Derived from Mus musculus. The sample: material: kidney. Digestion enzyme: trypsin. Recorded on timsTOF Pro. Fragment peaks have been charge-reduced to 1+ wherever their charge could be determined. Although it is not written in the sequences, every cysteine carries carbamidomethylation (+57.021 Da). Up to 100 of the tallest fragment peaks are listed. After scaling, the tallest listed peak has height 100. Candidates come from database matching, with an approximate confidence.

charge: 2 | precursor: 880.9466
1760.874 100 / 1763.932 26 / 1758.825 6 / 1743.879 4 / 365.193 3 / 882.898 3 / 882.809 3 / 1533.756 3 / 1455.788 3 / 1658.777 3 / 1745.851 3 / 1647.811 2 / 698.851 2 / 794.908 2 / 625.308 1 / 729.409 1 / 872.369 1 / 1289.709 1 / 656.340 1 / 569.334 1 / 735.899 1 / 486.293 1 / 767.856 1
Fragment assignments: b3 at 365.193, y11++ at 698.851, y12 at 1533.756, y13 at 1647.811, precursor at 1760.874
Possible identities:
1) LNHQMEGLAFQMKK[hydroxyisobutyryl] | 25%
2) LNHQMEGLAFQMK[hydroxyisobutyryl]K | 5%